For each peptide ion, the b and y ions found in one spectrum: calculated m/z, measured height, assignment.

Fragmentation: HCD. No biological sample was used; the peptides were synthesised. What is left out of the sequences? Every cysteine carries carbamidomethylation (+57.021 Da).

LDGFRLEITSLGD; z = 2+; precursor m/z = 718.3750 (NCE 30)
134.045;220 "y1+"
191.066;500 "y2+"
229.118;470 "b2+"
286.140;110 "b3+"
304.150;460 "y3+"
391.182;180 "y4+"
416.222;150 "b7++"
472.764;200 "b8++"
492.230;240 "y5+"
523.287;90 "b9++"
566.803;240 "b10++"
589.309;100 "b5+"
831.436;860 "b7+"
944.520;560 "b8+"
1003.542;110 "y9+"
1045.568;470 "b9+"
1132.600;1000 "b10+"
1207.632;110 "y11+"
1245.684;240 "b11+"

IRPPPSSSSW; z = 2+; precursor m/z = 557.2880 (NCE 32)
205.097;984 "y1+"
270.192;952 "b2+"
292.129;613 "y2+"
324.695;48 "b6++"
367.245;81 "b3+"
648.383;210 "b6+"
650.278;129 "y6+"
735.415;306 "b7+"
747.331;371 "y7+"
822.447;581 "b8+"
844.384;1000 "y8+"
909.479;871 "b9+"
1000.485;48 "y9+"

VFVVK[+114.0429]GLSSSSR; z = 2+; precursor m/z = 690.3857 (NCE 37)
175.119;150 "y1+"
247.144;760 "b2+"
262.151;30 "y2+"
346.213;220 "b3+"
436.215;50 "y4+"
468.249;110 "y8++"
517.783;60 "y9++"
523.247;240 "y5+"
636.331;120 "y6+"
693.353;1000 "y7+"
935.490;590 "y8+"
1034.559;540 "y9+"
1133.627;300 "y10+"